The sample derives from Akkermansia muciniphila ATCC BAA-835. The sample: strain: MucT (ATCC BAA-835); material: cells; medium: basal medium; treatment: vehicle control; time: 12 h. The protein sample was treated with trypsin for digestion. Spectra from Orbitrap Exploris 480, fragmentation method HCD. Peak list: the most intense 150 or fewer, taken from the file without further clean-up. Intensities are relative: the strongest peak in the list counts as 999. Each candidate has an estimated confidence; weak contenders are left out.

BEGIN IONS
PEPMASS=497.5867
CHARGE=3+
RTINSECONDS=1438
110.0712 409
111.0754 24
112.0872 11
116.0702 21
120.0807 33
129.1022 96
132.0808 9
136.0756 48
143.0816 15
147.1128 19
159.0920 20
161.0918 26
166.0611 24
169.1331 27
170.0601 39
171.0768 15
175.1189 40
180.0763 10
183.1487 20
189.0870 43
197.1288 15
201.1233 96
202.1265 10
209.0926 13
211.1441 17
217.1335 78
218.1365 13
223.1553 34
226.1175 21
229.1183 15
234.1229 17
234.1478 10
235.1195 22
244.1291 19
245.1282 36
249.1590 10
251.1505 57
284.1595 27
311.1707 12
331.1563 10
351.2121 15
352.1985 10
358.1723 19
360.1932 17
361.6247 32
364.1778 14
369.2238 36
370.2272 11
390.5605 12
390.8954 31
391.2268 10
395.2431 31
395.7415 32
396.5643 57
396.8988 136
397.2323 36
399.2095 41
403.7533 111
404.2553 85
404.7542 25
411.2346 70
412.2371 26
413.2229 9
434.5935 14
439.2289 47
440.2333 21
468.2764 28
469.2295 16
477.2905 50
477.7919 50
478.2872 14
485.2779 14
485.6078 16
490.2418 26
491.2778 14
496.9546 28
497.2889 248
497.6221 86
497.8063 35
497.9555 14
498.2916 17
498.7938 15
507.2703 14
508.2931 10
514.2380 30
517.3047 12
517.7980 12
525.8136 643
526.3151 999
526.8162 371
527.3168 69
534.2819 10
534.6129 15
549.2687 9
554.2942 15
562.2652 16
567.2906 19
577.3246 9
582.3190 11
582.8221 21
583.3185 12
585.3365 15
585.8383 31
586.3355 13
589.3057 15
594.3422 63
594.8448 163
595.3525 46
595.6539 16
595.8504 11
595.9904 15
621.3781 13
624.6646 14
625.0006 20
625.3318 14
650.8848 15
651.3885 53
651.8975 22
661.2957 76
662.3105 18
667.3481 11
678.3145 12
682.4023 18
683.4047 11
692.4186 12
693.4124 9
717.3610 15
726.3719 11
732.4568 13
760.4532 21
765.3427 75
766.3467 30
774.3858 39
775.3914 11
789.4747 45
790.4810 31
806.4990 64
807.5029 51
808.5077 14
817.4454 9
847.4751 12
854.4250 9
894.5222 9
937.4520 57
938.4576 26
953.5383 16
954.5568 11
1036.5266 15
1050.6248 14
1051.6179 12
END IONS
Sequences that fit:
1) DKNPVYIFDHSR, confident
Formula: C67H99N19O20
Error: +4.6 ppm
Share of listed intensity explained: 14%
Order taken from the database: D1-K2, H10-S11
Peak identities: Imm-H 110.0712, Imm-H+i 111.0754, Imm-R-NH3 112.0872, Imm-F 120.0807, Imm-Y 136.0756, b3-NH3^2 171.0768, y1 175.1189, b2-H2O 226.1175, b2 244.1291, y5^2 331.1563, b3 358.1723, y3 399.2095, y7^2 469.2295, y4 514.2380, b5 554.2942, y9^2 567.2906, b6 717.3610, y6 774.3858, y6+i 775.3914, y7 937.4520, y7+i 938.4576, y8 1036.5266
Likely interfering peptide: STLHPFPALRPPR/3 at m/z 496.95, with b2 189.0870, y3 369.2238, b4 439.2289, y7 806.4990, y9 1050.6248